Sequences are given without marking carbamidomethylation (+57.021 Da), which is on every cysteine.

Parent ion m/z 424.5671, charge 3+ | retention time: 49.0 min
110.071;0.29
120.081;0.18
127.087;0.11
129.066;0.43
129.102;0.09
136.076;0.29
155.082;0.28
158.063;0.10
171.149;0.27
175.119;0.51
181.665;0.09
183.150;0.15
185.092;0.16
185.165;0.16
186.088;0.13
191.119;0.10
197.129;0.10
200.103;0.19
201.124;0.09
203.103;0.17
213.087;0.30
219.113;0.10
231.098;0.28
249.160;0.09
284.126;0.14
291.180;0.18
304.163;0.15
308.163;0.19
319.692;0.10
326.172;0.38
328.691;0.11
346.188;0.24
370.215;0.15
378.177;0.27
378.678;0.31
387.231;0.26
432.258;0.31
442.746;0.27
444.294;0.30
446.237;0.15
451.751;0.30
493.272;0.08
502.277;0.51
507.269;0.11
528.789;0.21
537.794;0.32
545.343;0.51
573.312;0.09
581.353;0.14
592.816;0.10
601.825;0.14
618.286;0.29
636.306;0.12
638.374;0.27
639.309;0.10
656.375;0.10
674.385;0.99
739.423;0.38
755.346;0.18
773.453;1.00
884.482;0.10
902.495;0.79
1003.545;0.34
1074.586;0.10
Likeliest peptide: AGQLYTGHGVIR
Confidence: 99%
Modifications: none | Chemical formula: C56H90N18O16 | Mass error: +1.0 ppm | Explained intensity: 29% | Protein: Nucleoside triphosphate pyrophosphatase (Rv3282, P9WK27) | Protein positions: 112-123 | Organism: Mycobacterium tuberculosis | Precursor neutral mass: 1270.679 Da
Peak identities: y1 (175.119) | y4 (444.294) | y5 (581.353) | y5++ (291.180) | y6 (638.374) | y6++ (319.692) | y7 (739.423) | y8 (902.495) | y8++ (451.751) | b2 (129.066) | b4 (370.215) | y8-H2O (884.482) | y8-H2O++ (442.746) | Imm-H (110.071) | Imm-Y (136.076)
Probably mixed in: AGAATEVELKER/3 at m/z 425.23, with b3 (200.103) | y2 (304.163) | y3 (432.258) | y4 (545.343) | y5 (674.385) | y6 (773.453) | y8 (1003.545) | y9 (1074.586)

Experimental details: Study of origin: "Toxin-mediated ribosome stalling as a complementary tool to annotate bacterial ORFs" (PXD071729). Species: Mycobacterium tuberculosis H37Rv. Proteins were proteolysed with trypsin. Tandem mass spectra were obtained on Orbitrap Eclipse.